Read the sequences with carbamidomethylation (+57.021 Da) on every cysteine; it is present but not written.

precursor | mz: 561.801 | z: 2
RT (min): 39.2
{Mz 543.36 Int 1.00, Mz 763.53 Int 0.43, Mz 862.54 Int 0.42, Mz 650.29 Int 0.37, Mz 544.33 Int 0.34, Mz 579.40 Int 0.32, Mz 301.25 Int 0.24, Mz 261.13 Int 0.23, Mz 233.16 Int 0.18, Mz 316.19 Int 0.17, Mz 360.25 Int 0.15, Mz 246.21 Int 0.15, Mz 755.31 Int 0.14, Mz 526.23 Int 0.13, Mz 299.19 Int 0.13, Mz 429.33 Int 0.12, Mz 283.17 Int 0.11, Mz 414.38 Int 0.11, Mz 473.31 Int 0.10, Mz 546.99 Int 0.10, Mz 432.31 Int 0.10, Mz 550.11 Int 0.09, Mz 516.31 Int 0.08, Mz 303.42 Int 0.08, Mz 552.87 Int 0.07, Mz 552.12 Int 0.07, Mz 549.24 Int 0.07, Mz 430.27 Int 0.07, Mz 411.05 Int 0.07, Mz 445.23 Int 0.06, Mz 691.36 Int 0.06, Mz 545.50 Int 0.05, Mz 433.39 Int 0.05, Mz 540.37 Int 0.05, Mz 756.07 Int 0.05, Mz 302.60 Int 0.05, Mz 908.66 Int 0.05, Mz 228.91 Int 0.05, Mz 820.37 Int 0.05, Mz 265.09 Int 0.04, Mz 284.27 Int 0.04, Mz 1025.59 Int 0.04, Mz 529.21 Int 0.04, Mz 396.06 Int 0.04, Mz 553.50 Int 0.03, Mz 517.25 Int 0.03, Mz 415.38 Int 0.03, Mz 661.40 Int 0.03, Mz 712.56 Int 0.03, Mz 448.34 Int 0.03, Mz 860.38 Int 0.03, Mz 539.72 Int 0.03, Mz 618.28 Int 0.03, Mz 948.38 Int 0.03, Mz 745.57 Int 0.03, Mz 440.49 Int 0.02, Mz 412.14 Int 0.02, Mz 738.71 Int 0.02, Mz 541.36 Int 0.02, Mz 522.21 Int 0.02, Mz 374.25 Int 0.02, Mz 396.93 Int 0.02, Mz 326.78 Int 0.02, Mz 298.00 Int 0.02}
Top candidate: PYVLAFEQR
Estimated confidence: 99%
Alternative assignments: none
Bonds covered: 6 of 8
Neutral mass: 1121.587 Da
Identified fragments:
ion	m/z
y3	432.31
y4	579.40
y5	650.29
y6	763.53
y7	862.54
y8	1025.59
b2	261.13
b3	360.25
b4	473.31
b6	691.36
a2	233.16
parent-H2O^2	552.87

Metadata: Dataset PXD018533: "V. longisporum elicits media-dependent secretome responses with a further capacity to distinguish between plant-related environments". The sample material stems from Verticillium longisporum. The sample: strain: Vl43; material: culture supernatant (exoproteome); medium: simulated xylem medium; time: 4 days in test medium after 4 days pre-culture. Peptides were generated by digestion with trypsin. Instrument and fragmentation method: LTQ Orbitrap Velos, CID. MS2 resolution: low (0.5 m/z tolerance).